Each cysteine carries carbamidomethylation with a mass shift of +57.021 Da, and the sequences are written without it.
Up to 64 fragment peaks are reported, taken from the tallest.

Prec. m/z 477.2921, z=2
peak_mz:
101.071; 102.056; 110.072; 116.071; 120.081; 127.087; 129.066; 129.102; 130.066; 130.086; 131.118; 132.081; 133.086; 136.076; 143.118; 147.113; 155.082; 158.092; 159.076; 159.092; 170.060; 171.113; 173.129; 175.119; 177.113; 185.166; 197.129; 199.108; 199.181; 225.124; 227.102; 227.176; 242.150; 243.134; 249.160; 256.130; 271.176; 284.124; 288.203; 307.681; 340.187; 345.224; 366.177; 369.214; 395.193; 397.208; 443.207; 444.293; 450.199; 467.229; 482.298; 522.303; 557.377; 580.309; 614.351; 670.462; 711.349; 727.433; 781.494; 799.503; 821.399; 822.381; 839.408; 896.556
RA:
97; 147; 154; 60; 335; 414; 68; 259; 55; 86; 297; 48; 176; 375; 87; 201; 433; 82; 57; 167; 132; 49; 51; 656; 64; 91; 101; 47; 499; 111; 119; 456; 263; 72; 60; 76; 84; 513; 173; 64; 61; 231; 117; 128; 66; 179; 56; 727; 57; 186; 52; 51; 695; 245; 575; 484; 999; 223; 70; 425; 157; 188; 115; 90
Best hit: GPELLVGIR (very high)
Mass error: -1.0 ppm; Intensity explained: 42%; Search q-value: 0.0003; Protein: non-specific serine/threonine protein kinase (25N14.50, Q586L5); Order not fixed by the main ion series: none
Interpreted peaks:
175.119 → y1
288.203 → y2
345.224 → y3
444.293 → y4
557.377 → y5
670.462 → y6
799.503 → y7
896.556 → y8
155.082 → b2
284.124 → b3
397.208 → b4
158.092 → y1-17
271.176 → y2-17
781.494 → y7-18
127.087 → a2
256.130 → a3
369.214 → a4
340.187 → internal-PEL
102.056 → E immonium

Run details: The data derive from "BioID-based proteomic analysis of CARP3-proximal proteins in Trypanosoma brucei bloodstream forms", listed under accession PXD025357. Species of origin: Trypanosoma brucei. Recorded for this sample: material: cells; time: bloodstream form. Proteins were cut into peptides with trypsin. The mass spectrometer was Q Exactive. Fragment peaks have been charge-reduced to 1+ wherever their charge could be determined.